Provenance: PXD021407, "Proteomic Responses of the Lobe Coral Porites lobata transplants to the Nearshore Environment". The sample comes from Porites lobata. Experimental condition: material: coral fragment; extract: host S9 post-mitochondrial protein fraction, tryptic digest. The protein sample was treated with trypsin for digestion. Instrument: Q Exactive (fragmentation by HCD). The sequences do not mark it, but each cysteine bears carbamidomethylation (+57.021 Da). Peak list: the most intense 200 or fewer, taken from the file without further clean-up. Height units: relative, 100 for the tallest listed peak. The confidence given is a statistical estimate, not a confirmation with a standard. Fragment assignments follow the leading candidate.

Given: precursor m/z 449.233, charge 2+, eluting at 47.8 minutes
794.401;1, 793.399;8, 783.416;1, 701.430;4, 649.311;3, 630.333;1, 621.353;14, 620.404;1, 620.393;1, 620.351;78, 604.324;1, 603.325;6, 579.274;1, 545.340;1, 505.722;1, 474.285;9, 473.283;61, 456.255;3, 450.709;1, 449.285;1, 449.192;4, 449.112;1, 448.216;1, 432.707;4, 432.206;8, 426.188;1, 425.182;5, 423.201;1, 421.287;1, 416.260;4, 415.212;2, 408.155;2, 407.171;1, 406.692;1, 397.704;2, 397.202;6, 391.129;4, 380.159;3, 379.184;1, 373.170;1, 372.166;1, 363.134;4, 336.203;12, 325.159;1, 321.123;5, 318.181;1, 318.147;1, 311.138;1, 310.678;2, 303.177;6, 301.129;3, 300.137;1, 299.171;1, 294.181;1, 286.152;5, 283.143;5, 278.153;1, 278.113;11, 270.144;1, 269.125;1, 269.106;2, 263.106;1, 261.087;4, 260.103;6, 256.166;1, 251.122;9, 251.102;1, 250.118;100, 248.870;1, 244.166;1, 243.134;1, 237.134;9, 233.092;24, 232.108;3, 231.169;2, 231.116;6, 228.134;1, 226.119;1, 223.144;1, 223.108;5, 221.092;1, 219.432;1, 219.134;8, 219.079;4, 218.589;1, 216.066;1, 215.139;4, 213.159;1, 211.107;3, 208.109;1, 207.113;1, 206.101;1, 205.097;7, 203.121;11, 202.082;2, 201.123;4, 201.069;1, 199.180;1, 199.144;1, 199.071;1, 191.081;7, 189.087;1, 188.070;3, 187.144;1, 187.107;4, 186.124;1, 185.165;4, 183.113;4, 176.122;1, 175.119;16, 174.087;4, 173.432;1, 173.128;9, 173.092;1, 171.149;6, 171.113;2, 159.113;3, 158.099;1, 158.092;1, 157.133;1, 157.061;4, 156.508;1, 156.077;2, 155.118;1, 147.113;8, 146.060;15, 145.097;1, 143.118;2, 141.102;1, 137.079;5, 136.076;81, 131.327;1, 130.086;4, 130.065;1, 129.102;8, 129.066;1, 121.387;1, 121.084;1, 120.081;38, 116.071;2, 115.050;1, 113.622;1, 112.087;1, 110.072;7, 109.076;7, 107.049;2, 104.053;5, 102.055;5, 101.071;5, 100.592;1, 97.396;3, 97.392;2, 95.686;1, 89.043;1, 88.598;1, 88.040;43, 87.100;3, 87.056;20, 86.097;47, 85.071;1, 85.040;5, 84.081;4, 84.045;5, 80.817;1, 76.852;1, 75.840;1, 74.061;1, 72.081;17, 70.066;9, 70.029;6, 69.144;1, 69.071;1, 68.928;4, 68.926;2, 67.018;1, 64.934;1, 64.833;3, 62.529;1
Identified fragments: {"175.119": "y1 +R", "303.177": "y2 +Q", "416.260": "y3 +L", "473.283": "y4 +G", "620.351": "y5 +F", "310.678": "y5++", "783.416": "y6 +Y", "278.113": "b2 +NY", "425.182": "b3 +F", "158.092": "y1-NH3", "286.152": "y2-NH3", "456.255": "y4-NH3", "603.325": "y5-NH3", "260.103": "b2-H2O", "261.087": "b2-NH3", "407.171": "b3-H2O", "408.155": "b3-NH3", "87.056": "a1", "250.118": "a2", "143.118": "internal GL-CO", "171.113": "internal GL", "205.097": "internal FG", "283.143": "internal YF-CO", "299.171": "internal GLQ", "311.138": "internal YF", "318.181": "internal FGL", "84.045": "immonium Q-NH3", "86.097": "immonium L/I", "101.071": "immonium Q", "112.087": "immonium R-NH3", "120.081": "immonium F", "136.076": "immonium Y", "87.100": "immonium L/I M+1", "121.084": "immonium F M+1", "137.079": "immonium Y M+1", "176.122": "y1 M+1", "206.101": "internal FG M+1", "251.122": "a2 M+1", "426.188": "b3 M+1", "474.285": "y4 M+1", "604.324": "y5-NH3 M+1", "621.353": "y5 M+1"}
First choice: NYFGLQR (secure, 99%)
Modifications: none; Elemental formula: C41H60N12O11; Explained intensity: 57%; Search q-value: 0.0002; Measured neutral mass: 896.451 Da; Order not shown by the fragments: none